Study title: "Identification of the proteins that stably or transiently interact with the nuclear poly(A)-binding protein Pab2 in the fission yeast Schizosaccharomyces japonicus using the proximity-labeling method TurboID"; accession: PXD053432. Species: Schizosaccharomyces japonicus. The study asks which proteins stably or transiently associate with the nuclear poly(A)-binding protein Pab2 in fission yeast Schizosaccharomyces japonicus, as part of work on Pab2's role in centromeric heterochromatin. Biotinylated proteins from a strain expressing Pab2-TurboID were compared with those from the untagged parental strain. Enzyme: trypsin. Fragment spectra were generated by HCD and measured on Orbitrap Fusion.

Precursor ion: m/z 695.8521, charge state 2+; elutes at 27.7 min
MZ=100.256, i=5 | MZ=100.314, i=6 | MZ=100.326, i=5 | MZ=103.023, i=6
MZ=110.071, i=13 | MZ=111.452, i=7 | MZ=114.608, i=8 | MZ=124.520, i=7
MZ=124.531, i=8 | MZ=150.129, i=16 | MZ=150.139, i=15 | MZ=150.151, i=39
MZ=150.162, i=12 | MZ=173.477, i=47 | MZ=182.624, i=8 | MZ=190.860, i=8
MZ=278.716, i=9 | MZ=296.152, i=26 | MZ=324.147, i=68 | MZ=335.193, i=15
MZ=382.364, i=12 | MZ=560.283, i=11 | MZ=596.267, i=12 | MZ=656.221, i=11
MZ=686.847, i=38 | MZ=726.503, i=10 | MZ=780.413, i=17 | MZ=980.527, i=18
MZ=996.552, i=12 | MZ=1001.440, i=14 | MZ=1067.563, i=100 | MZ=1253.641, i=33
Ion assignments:
ion	m/z
y3+ +TSK	335.193
y8+	780.413
y10+ +SI	980.527
y11+ +S	1067.563
y12+ +W	1253.641
b2+ +HW	324.147
a2+	296.152
parent-H2O++	686.847
immonium H	110.071
Best match: HWSSISSASITSK
Certainty: 90%
Mods: none | Molecular formula: C60H95N17O21 | Error: +0.6 ppm | Matched intensity: 53% | Backbone bonds with an ion: 5 of 12 | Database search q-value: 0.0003 | Taxon: Schizosaccharomyces japonicus | Measured neutral mass: 1389.690 Da